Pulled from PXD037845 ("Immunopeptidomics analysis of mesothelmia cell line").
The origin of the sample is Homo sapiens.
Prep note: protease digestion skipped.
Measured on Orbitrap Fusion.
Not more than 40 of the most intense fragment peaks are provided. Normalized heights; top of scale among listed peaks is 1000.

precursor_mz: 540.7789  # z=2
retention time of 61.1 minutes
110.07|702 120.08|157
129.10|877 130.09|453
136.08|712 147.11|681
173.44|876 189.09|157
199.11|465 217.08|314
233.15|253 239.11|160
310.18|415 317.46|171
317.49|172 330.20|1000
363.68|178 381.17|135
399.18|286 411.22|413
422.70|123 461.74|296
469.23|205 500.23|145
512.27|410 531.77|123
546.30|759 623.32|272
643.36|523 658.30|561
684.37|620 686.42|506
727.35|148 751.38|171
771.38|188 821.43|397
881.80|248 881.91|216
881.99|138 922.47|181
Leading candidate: GTTHNFLYK (0.99)
Modified residues: none
Chemical formula: C50H73N13O14
Share of listed intensity explained: 51%
Bonds covered: 7 of 8
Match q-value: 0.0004
Source protein: Cytosolic phospholipase A2 gamma (PLA2G4C, Q9UP65)
Protein positions: 358-366
Protein's organism: Homo sapiens
Precursor neutral mass: 1079.543 Da
Assigned peaks:
y1-H2O: 129.10
imm(Y): 136.08
imm(H): 110.07
y1: 147.11
y5: 684.37
b6: 658.30
y1-NH3: 130.09
y2: 310.18
y6++: 411.22
y8++: 512.27
y6: 821.43
y7++: 461.74
internal HNF: 399.18
b7: 771.38
internal TH: 239.11
imm(F): 120.08
internal THNF: 500.23
p-H2O++: 531.77